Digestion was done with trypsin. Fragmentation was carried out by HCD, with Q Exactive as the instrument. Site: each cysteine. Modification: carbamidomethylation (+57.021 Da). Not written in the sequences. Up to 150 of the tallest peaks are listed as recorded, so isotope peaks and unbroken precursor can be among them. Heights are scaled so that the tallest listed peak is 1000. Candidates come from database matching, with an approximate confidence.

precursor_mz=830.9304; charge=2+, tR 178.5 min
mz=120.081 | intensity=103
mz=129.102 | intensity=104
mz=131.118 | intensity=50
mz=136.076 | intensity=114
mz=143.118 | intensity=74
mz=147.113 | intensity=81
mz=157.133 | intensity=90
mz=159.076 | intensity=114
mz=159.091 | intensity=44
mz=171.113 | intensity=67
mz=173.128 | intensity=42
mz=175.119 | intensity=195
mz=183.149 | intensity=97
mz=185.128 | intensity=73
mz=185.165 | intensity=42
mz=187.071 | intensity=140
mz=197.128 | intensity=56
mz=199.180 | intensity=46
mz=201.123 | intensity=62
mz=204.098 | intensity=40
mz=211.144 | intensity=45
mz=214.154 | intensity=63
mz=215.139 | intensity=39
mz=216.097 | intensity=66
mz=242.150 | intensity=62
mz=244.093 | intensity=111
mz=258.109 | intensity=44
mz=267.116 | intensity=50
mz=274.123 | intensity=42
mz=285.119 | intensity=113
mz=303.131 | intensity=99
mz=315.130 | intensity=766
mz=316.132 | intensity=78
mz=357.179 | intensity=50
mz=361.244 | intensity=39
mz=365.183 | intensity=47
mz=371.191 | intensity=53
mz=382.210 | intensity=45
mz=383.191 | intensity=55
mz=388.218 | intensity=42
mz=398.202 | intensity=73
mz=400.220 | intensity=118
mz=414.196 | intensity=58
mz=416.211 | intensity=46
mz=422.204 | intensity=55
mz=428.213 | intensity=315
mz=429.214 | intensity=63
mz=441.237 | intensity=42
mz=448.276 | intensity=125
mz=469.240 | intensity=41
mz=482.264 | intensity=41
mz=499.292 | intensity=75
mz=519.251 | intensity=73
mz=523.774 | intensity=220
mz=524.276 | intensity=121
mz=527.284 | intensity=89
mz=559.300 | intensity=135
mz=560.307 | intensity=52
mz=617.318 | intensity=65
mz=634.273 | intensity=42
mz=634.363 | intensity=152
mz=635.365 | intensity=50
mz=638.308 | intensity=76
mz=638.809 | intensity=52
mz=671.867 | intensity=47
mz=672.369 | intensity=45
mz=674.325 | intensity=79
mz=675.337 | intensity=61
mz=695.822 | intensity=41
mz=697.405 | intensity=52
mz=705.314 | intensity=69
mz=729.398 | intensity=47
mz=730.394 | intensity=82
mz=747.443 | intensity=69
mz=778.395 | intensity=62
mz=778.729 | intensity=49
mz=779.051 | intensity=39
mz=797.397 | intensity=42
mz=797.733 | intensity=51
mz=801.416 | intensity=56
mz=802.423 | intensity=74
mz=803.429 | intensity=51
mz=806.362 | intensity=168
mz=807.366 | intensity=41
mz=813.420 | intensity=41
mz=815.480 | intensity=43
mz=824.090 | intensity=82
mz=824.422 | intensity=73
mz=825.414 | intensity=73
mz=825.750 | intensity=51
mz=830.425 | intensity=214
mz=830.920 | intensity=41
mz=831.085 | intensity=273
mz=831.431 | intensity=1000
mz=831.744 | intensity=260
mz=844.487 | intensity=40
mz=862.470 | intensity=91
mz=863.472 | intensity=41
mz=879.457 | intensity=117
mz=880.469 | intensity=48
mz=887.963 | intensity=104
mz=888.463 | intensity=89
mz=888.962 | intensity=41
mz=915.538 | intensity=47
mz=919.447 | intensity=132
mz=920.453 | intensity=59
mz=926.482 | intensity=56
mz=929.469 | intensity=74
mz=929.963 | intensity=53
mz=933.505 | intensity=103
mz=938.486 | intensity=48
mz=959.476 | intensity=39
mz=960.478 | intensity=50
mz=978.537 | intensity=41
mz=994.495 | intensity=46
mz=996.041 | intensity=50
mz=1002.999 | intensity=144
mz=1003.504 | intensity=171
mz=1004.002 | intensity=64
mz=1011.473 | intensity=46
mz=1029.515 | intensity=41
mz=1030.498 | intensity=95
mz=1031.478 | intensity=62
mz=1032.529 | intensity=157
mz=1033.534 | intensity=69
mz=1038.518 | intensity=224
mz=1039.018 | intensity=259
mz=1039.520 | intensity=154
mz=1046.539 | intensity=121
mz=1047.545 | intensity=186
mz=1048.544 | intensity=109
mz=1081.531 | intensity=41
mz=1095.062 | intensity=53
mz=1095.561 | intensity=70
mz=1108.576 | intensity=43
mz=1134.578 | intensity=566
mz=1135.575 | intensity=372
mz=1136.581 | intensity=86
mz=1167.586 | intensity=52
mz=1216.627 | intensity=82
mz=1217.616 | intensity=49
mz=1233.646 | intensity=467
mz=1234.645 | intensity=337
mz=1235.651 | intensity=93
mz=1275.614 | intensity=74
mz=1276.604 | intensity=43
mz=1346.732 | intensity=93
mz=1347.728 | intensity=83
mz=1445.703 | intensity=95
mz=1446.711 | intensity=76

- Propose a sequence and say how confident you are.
  ADQIVSNADIWSTLK
P(correct): 0.99
Lower-ranked matches: none

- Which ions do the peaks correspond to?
  b3+	315.130
y10+	1134.578
y11+	1233.646
y10+ 13C	1135.575
y11+ 13C	1234.645
b4+	428.213
y9+	1047.545
b2+	187.071
y4+	448.276
a4+	400.220
a2+	159.076
y9+ 13C	1048.544
y1-H2O+	129.102
y8+	933.505
y12+	1346.732
y11+ 13C2	1235.651
y7+	862.470
b5+	527.284
y10+ 13C2	1136.581
y12+ 13C	1347.728
y11-NH3+	1216.627
y1+	147.113
b3+ 13C	316.132
y6+	747.443
b4+ 13C	429.214
int NADI	414.196
int DQI	357.179
immonium W	159.091
y7+ 13C	863.472
y3+	361.244

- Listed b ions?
  b2, b3, b4 and b5.

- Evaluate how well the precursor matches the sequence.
  Taking 830.9307 as the calculated m/z, the error equals -0.3 ppm.

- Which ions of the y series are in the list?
  y1, y3, y4, y6, y7, y8, y9, y10, y11 and y12.